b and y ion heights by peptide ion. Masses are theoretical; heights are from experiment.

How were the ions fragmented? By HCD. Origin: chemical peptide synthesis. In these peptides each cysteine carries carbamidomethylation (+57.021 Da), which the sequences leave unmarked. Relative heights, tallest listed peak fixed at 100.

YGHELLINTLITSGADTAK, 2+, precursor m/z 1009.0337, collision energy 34
1. 600.278; 100 [b5]
2. 713.362; 90 [b6]
3. 487.194; 88 [b4]
4. 358.151; 86 [b3]
5. 750.363; 73 [y8]
6. 1191.622; 72 [y12]
7. 1304.706; 61 [y13]
8. 1417.790; 41 [y14]
9. 649.315; 40 [y7]
10. 863.447; 37 [y9]
11. 1530.874; 32 [y15]
12. 826.446; 29 [b7]
13. 319.198; 28 [y3]
14. 562.283; 27 [y6]
15. 1077.579; 26 [y11]
16. 1041.536; 25 [b9]
17. 976.531; 22 [y10]
18. 147.113; 20 [y1]
19. 434.225; 16 [y4]
20. 1659.916; 16 [y16]
21. 218.150; 16 [y2]
22. 1154.620; 12 [b10]
23. 1267.704; 10 [b11]
24. 505.262; 9 [y5]
25. 898.991; 8 [y17^2+]

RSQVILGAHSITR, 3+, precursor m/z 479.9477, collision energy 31
1. 471.267; 100 [b4]
2. 476.283; 67 [y4]
3. 741.400; 65 [y7]
4. 175.119; 57 [y1]
5. 307.174; 56 [y5^2+]
6. 584.352; 51 [b5]
7. 613.342; 43 [y5]
8. 825.494; 40 [b8]
9. 372.199; 32 [b3]
10. 854.484; 32 [y8]
11. 754.457; 31 [b7]
12. 371.204; 27 [y7^2+]
13. 427.746; 21 [y8^2+]
14. 389.251; 19 [y3]
15. 276.167; 15 [y2]
16. 697.436; 13 [b6]
17. 481.780; 12 [b9^2+]
18. 684.379; 10 [y6]
19. 342.693; 10 [y6^2+]
20. 292.679; 7 [b5^2+]
21. 525.296; 6 [b10^2+]
22. 236.137; 6 [b4^2+]
23. 484.288; 5 [y9^2+]
24. 349.221; 5 [b6^2+]
25. 377.732; 5 [b7^2+]
26. 641.367; 4 [y12^2+]
27. 597.851; 3 [y11^2+]
28. 413.251; 3 [b8^2+]
29. 186.603; 3 [b3^2+]
30. 967.568; 2 [y9]
31. 962.553; 1 [b9]
32. 1066.637; 1 [y10]
33. 1049.585; 1 [b10]

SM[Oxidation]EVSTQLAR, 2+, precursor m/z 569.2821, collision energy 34
1. 903.489; 100 [y8]
2. 675.378; 93 [y6]
3. 774.447; 53 [y7]
4. 235.075; 50 [b2]
5. 364.117; 36 [b3]
6. 175.119; 27 [y1]
7. 588.346; 14 [y5]
8. 246.156; 9 [y2]
9. 359.240; 6 [y3]
10. 487.299; 6 [y4]
11. 463.186; 4 [b4]

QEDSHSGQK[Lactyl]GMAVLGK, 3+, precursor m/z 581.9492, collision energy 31
1. 204.134; 100 [y2]
2. 675.386; 92 [y7]
3. 869.338; 69 [b8]
4. 317.218; 68 [y3]
5. 147.113; 41 [y1]
6. 487.324; 31 [y5]
7. 741.280; 23 [b7]
8. 875.502; 22 [y8]
9. 618.364; 20 [y6]
10. 438.255; 20 [y8^2+]
11. 416.287; 17 [y4]
12. 502.284; 10 [y9^2+]
13. 629.262; 8 [b11^2+]
14. 574.311; 7 [y11^2+]
15. 743.870; 7 [y14^2+]
16. 435.173; 6 [b8^2+]
17. 808.391; 6 [y15^2+]
18. 1060.582; 6 [y10]
19. 1147.614; 5 [y11]
20. 563.742; 5 [b10^2+]
21. 686.356; 4 [y13^2+]
22. 309.686; 3 [y6^2+]
23. 371.144; 3 [b7^2+]
24. 244.166; 3 [y5^2+]
25. 642.840; 2 [y12^2+]
26. 597.226; 2 [b5]
27. 460.167; 2 [b4]
28. 299.117; 2 [b5^2+]
29. 714.315; 1 [b13^2+]
30. 1427.622; 1 [b13]
31. 530.795; 1 [y10^2+]
32. 159.113; 1 [y3^2+]
33. 1003.560; 1 [y9]
34. 1328.554; 1 [b12]

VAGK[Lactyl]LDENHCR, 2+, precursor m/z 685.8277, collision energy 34
1. 171.113; 100 [b2]
2. 428.250; 67 [b4]
3. 600.775; 57 [y9^2+]
4. 1200.543; 44 [y9]
5. 175.119; 44 [y1]
6. 228.134; 18 [b3]
7. 541.334; 9 [b5]
8. 1036.506; 9 [b9]
9. 656.361; 7 [b6]
10. 393.206; 4 [b7^2+]
11. 899.447; 4 [b8]
12. 1271.580; 4 [y10]

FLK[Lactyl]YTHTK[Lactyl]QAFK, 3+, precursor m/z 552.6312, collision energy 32
1. 698.367; 100 [y10^2+]
2. 147.113; 72 [y1]
3. 461.276; 25 [b3]
4. 516.777; 23 [y8^2+]
5. 294.181; 23 [y2]
6. 794.441; 17 [y6]
7. 261.160; 17 [b2]
8. 466.253; 16 [y7^2+]
9. 754.909; 15 [y11^2+]
10. 598.309; 15 [y9^2+]
11. 931.500; 11 [y7]
12. 693.393; 10 [y5]
13. 1032.547; 9 [y8]
14. 646.338; 9 [b9^2+]
15. 1195.611; 7 [y9]
16. 365.218; 6 [y3]
17. 482.250; 5 [b7^2+]
18. 183.113; 4 [y3^2+]
19. 397.724; 1 [y6^2+]
20. 725.387; 1 [b5]
21. 1508.811; 1 [y11]
22. 624.339; 1 [b4]

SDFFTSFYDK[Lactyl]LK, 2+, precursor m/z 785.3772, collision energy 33
1. 1073.551; 100 [y8]
2. 972.504; 87 [y7]
3. 350.135; 72 [b3]
4. 738.403; 54 [y5]
5. 460.313; 45 [y3]
6. 885.472; 45 [y6]
7. 203.066; 44 [b2]
8. 1220.620; 39 [y9]
9. 575.340; 34 [y4]
10. 147.113; 30 [y1]
11. 260.197; 24 [y2]
12. 1367.688; 5 [y10]
13. 497.203; 4 [b4]

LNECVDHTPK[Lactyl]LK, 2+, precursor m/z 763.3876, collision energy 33
1. 147.113; 100 [y1]
2. 557.366; 67 [y4]
3. 910.499; 32 [y7]
4. 228.134; 29 [b2]
5. 795.472; 22 [y6]
6. 357.177; 20 [b3]
7. 658.413; 18 [y5]
8. 1009.568; 16 [y8]
9. 1379.662; 15 [b11]
10. 260.197; 13 [y2]
11. 460.313; 12 [y3]

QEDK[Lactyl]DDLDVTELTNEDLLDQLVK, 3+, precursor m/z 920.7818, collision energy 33
1. 147.113; 100 [y1]
2. 1072.589; 55 [y9]
3. 715.435; 51 [y6]
4. 765.406; 50 [y13^2+]
5. 1186.631; 48 [y10]
6. 1287.679; 46 [y11]
7. 487.324; 44 [y4]
8. 359.265; 39 [y3]
9. 602.351; 35 [y5]
10. 258.108; 33 [b2]
11. 246.181; 30 [y2]
12. 573.251; 26 [b4]